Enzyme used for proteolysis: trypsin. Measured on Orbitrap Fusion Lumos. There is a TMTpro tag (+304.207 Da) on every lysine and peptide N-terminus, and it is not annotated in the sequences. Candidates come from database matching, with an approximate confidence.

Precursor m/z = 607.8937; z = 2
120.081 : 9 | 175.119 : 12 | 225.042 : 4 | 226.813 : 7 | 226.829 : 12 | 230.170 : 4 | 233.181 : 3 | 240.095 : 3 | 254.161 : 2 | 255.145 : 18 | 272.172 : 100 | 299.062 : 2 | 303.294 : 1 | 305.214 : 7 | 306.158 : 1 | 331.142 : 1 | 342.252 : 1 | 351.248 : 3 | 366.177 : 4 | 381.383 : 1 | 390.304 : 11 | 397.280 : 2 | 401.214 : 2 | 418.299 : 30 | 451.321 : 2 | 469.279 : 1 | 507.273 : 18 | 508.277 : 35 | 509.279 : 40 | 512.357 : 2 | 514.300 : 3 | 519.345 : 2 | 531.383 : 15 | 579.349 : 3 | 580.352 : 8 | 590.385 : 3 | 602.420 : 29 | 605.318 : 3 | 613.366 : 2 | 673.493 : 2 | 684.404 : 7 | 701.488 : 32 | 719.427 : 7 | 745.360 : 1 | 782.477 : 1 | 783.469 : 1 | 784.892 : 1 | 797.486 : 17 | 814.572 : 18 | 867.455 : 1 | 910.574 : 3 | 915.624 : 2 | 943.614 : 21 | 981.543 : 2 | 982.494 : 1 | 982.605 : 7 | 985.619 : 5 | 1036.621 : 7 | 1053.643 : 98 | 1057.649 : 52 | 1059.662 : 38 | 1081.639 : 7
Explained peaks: 175.12 [y1], 272.17 [y2], 401.21 [y3], 514.30 [y4], 613.37 [y5], 684.40 [y6], 797.49 [y7], 418.30 [b1], 531.38 [b2], 602.42 [b3], 701.49 [b4], 814.57 [b5], 943.61 [b6], 254.16 [y2-H2O], 255.15 [y2-NH3], 390.30 [a1], 673.49 [a4], 915.62 [a6], 397.28 [IAVL internal], 305.21 [tag ion]
Hits:
1. IIAVLEPR: uncertain, 50%
2. ILAVLEPR: uncertain, 50%
Mass alone cannot separate the I and L versions.